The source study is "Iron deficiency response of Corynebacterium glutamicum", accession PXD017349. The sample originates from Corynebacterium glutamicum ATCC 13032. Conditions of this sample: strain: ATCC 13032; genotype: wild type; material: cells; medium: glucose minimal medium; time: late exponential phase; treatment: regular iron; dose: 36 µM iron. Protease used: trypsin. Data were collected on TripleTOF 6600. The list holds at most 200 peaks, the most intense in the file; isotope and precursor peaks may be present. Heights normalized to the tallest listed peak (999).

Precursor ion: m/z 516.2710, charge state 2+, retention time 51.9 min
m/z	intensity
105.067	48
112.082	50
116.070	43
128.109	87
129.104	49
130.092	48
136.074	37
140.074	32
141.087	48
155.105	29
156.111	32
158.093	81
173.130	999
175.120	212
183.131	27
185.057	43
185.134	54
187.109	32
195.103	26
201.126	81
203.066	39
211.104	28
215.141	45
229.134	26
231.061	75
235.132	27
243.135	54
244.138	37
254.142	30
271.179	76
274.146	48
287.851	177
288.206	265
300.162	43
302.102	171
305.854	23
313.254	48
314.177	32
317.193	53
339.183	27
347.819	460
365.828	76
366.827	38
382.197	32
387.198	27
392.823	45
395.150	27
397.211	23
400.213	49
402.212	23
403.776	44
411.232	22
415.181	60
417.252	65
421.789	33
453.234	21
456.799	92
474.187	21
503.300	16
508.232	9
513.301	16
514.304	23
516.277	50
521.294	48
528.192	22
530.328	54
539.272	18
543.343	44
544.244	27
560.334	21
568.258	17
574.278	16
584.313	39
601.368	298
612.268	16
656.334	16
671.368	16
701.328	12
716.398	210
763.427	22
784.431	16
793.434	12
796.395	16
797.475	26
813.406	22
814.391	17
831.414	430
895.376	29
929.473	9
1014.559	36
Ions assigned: 175.120 (y1+); 288.206 (y2+); 417.252 (y3+); 530.328 (y4+); 601.368 (y5+); 716.398 (y6+); 831.414 (y7+); 201.126 (b2+); 158.093 (y1-NH3+); 271.179 (y2-NH3+); 400.213 (y3-NH3+); 513.301 (y4-NH3+); 813.406 (y7-H2O+); 814.391 (y7-NH3+); 173.130 (a2+); 516.277 (precursor++); 203.066 (DD-CO internal); 215.141 (LE-CO internal); 231.061 (DD internal); 243.135 (LE internal); 302.102 (DDA internal)
First choice: SIDDALEIR 0.99
Modifications: none
Molecular formula: C43H74N12O17
Mass error: -2.0 ppm
Share of listed intensity explained: 54%
Cleavages seen: 7 of 8
Source protein: NADH:ubiquinone reductase (non-electrogenic) (Cgl1465, Q79VG1)
Location: 138-146